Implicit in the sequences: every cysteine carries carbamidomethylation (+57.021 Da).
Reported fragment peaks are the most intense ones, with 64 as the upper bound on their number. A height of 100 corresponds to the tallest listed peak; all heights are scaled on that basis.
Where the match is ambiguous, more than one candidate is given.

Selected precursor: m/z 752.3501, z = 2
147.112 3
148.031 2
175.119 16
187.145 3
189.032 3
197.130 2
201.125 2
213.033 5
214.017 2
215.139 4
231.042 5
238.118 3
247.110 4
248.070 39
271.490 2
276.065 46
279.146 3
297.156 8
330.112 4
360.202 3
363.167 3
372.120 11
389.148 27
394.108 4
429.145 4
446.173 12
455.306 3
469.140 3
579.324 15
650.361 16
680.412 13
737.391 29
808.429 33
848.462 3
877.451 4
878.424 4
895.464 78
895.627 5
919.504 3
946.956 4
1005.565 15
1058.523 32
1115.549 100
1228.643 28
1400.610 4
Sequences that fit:
1. N[Deamidated]CLGYSASAGYAIR [99%]
Modified residues: deamidation on N1; Molecular formula: C64H98N18O22S; Calculated monoisotopic mass: 1502.6824 Da; Matched intensity: 81%; Cleavages seen: 9 of 13; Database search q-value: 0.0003; Protein: Restriction endonuclease type I HsdR N-terminal domain-containing protein (Bd2673, Q6MJU5); Protein positions: 49-62; Organism: Bdellovibrio bacteriovorus; Measured neutral mass: 1502.686 Da
Fragment annotation: y1+ (175.119) | y5+ (579.324) | y6+ (650.361) | y7+ (737.391) | y8+ (808.429) | y9+ (895.464) | y10+ (1058.523) | y11+ (1115.549) | y12+ (1228.643) | b2+ (276.065) | b3+ (389.148) | b4+ (446.173) | y9-H2O+ (877.451) | b3-NH3+ (372.120) | b4-NH3+ (429.145) | a2+ (248.070) | internal-AGYA (363.167)

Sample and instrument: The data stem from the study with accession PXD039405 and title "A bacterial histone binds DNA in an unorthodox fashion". Sample details: organism: Bdellovibrio bacteriovorus; material: cells; extract: whole cell extract; method: Q Exactive, HCD, 120 min gradient. Enzyme: trypsin. Fragmentation used: HCD.